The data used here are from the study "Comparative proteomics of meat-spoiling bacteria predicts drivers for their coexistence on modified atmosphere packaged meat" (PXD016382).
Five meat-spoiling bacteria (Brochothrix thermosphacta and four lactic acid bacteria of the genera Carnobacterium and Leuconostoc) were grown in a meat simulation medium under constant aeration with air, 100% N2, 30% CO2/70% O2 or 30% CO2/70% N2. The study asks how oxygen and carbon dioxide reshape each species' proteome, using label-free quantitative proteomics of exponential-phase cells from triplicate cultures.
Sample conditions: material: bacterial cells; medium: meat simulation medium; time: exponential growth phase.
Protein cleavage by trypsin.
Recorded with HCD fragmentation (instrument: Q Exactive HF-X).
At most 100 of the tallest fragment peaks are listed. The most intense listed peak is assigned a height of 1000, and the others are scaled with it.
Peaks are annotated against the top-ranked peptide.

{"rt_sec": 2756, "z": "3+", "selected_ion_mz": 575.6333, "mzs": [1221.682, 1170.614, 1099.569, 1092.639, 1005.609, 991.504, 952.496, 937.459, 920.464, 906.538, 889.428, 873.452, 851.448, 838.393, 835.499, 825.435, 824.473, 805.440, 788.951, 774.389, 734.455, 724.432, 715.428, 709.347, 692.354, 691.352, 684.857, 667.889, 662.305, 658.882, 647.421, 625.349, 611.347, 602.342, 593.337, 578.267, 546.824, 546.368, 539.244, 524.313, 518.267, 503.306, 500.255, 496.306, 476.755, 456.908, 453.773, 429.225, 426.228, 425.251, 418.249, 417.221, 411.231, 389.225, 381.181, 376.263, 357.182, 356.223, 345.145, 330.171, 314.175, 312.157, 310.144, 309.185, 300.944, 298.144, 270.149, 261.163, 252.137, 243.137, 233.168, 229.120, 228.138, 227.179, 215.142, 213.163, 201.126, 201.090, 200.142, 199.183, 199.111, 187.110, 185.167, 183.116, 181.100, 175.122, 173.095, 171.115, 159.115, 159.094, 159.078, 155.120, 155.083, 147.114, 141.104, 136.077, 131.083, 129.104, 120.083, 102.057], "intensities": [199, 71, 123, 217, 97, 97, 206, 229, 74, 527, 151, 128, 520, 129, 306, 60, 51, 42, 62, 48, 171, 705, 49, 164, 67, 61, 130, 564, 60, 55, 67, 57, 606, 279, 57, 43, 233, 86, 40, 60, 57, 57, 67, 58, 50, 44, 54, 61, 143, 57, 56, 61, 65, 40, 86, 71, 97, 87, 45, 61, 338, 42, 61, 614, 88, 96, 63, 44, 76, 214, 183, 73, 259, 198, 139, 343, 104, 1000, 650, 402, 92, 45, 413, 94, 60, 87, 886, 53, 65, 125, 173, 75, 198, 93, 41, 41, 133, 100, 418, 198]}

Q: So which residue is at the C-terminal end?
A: The residue is arginine (R).

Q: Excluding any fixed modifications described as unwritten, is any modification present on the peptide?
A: None to report.

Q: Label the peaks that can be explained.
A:
mz,ion
175.122,y(1)
496.306,y(4)
625.349,y(5)
851.448,y(7)
426.228,y(7)++
952.496,y(8)
476.755,y(8)++
1099.569,y(9)
1170.614,y(10)
684.857,y(12)++
456.908,y(12)+++
228.138,b(2)
357.182,b(3)
417.221,y(7)-H2O++
200.142,a(2)
102.057,E immonium
120.083,F immonium

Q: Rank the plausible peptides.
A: NIEPTAFTPEEALHR [0.99]